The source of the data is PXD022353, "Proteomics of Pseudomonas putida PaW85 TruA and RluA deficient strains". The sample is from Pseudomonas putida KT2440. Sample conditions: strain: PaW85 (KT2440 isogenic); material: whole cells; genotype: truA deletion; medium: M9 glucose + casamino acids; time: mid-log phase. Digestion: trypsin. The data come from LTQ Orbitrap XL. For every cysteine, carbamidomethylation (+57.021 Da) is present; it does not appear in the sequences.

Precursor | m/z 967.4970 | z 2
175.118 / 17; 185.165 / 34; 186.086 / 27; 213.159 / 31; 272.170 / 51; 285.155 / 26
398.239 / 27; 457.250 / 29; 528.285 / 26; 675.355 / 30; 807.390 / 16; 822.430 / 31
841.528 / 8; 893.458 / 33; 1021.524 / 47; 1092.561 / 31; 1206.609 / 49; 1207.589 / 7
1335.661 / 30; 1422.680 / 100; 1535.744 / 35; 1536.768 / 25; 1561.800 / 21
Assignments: 175.118 (y1); 185.165 (a2); 186.086 (internal-GQ); 213.159 (b2); 272.170 (y2); 285.155 (internal-VGQ); 398.239 (b4); 457.250 (y4); 528.285 (y5); 675.355 (y6); 822.430 (y7); 893.458 (y8); 1021.524 (y9); 1092.561 (y10); 1206.609 (y11); 1335.661 (y12); 1422.680 (y13); 1535.744 (y14)
Sequence: IVGQLSENAQAFFAGQPR as its M+1 isotope, 90%
Elemental formula: C86H133N25O26
Calculated mass: 1931.9854 Da
Explained intensity: 89%
Backbone bonds with an ion: 14 of 17
Residues whose order the peaks leave open: I1-V2, G3-Q4, G15-Q16